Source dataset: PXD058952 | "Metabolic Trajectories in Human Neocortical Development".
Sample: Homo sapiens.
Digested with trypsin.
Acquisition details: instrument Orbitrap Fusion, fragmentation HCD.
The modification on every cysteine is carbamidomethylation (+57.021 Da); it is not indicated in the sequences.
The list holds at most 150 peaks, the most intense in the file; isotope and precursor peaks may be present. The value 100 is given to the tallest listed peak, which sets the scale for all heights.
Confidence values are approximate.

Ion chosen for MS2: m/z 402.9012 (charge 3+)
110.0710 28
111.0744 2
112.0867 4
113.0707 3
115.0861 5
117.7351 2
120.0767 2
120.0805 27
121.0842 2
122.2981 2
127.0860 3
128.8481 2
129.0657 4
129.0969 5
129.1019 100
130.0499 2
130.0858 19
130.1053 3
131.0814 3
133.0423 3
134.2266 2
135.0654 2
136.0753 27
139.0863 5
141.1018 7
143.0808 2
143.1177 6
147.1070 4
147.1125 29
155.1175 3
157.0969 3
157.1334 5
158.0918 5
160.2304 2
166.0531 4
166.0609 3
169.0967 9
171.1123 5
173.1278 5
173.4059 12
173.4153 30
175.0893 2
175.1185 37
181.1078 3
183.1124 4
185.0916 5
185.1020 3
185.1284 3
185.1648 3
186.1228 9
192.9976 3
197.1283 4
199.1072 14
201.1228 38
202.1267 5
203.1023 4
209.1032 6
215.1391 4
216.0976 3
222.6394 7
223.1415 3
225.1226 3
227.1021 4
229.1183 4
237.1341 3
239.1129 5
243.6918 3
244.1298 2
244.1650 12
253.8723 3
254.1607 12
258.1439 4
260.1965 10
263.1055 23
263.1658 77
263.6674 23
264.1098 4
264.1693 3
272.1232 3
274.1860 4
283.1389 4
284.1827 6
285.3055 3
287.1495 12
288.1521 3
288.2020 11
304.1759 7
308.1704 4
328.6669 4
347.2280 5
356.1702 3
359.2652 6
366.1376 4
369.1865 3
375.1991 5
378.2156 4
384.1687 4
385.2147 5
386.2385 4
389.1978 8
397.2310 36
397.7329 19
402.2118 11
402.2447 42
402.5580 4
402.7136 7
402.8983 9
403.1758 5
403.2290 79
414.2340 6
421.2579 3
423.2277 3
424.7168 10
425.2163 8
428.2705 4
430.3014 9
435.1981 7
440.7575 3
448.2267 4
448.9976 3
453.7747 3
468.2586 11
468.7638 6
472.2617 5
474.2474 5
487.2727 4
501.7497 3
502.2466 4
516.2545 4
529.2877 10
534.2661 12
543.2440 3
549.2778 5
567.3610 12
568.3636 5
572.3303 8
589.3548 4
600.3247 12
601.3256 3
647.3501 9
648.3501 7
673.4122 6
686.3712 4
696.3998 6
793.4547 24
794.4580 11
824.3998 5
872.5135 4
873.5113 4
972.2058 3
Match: GKDLPEHAVLK
Estimated confidence: 0.99
Modified residues: none
Molecular formula: C54H91N15O16
Monoisotopic mass: 1205.6768 Da
Explained intensity: 34%
Bond coverage: 9 of 10
Protein match: Heterogeneous nuclear ribonucleoprotein U (HNRNPU, Q00839)
Location: 625-635
Observed mass: 1205.682 Da
Specificity: one end was not made by the enzyme
Fragment annotation:
110.0710 → imm. H
111.0744 → imm. H 13C
129.1019 → y1-H2O
130.0858 → y1-NH3
130.1053 → y1-H2O 13C
147.1125 → y1
169.0967 → b2-NH3
186.1228 → b2
199.1072 → b4-NH3²⁺
260.1965 → y2
283.1389 → b3-H2O
284.1827 → y5²⁺
308.1704 → int. HAV
359.2652 → y3
386.2385 → a4
389.1978 → b7²⁺
397.2310 → y7²⁺
397.7329 → y7²⁺ 13C
402.8983 → precursor³⁺
414.2340 → b4
421.2579 → int. HAVL
424.7168 → b8²⁺
425.2163 → b8²⁺ 13C
430.3014 → y4
435.1981 → int. PEHA
453.7747 → y8²⁺
474.2474 → b9²⁺
534.2661 → int. PEHAV
567.3610 → y5
568.3636 → y5 13C
647.3501 → int. PEHAVL
648.3501 → int. PEHAVL 13C
696.3998 → y6
793.4547 → y7
794.4580 → y7 13C